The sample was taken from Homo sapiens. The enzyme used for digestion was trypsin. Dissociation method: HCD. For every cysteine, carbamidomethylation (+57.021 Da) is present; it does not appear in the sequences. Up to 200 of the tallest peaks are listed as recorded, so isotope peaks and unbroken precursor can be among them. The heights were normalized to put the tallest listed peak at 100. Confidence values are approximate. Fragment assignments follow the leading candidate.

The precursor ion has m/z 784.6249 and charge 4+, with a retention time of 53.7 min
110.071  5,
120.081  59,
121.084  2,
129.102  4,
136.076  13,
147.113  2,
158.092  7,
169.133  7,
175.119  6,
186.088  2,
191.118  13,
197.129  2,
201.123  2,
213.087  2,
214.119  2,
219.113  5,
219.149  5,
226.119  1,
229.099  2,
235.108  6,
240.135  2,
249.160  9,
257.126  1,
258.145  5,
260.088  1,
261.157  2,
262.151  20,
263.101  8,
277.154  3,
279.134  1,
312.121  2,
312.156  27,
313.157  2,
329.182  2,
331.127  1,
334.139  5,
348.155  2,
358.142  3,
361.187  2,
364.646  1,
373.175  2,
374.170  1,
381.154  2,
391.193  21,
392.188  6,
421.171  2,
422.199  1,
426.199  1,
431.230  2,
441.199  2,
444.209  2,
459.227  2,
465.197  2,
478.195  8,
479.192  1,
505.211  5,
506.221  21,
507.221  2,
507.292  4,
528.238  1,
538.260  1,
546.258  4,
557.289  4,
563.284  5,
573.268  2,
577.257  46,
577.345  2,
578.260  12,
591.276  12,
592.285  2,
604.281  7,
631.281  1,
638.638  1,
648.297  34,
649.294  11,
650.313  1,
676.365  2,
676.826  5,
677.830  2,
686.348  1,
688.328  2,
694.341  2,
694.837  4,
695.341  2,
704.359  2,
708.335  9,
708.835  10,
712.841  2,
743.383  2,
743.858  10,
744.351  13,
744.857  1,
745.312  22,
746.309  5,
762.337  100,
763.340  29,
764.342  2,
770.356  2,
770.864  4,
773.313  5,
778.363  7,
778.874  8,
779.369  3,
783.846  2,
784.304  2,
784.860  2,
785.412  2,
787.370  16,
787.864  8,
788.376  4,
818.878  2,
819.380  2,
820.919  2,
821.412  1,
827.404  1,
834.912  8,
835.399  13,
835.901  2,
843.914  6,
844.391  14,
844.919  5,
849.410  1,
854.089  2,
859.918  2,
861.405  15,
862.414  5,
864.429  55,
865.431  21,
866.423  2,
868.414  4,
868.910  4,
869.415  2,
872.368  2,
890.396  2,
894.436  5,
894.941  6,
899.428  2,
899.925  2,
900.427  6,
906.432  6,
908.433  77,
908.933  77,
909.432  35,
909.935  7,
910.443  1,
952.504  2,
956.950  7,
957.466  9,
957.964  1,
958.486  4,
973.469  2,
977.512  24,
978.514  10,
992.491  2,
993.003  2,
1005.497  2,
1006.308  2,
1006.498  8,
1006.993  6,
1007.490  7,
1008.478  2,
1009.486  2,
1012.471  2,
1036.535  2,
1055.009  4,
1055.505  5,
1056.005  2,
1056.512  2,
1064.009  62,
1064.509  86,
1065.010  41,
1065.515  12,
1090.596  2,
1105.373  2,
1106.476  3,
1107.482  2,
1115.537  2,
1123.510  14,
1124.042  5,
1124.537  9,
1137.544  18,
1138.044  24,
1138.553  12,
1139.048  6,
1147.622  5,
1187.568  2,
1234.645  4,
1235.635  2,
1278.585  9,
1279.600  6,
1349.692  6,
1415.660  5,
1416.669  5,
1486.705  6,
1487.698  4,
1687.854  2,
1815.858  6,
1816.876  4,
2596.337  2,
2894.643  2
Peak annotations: 110.071 Imm-H; 120.081 Imm-F; 121.084 Imm-F isotope; 136.076 Imm-Y; 158.092 y1-NH3; 169.133 int PV-CO; 175.119 y1; 186.088 int NA; 197.129 int PV; 201.123 int SL; 214.119 int VN; 235.108 int DF-CO; 240.135 int EK-H2O; 257.126 int NAA; 258.145 int EK; 262.151 y2; 263.101 int DF; 312.156 int PVD; 313.157 int PVD isotope; 361.187 int FVN; 374.170 y3-NH3; 391.193 y3; 422.199 y8-H2O^2; 441.199 int EPVD; 459.227 int PVDF; 506.221 y4; 507.221 y4 isotope; 577.257 y5; 578.260 y5 isotope; 592.285 int KYYH; 638.638 b15^3; 648.297 y6; 708.835 b10^2; 744.351 b11^2; 744.857 b11^2 isotope; 745.312 y7-NH3; 762.337 y7; 763.340 y7 isotope; 764.342 y7 2nd isotope; 835.399 b13-H2O^2; 835.901 b13-H2O^2 isotope; 861.405 y8; 862.414 y8 isotope; 1008.478 y9; 1009.486 y9 isotope; 1106.476 y10-NH3; 1107.482 y10-NH3 isotope; 1123.510 y10; 1187.568 b19^2
Best match: [Acetyl]-YLDYVEKYYHASLEPVDFVNAADESR 90%
Modifications: acetylation on the N-terminus
Calculated monoisotopic mass: 3134.4509 Da
Species: Homo sapiens
Observed mass: 3134.470 Da
Order taken from the database: Y1-H10, S12-P15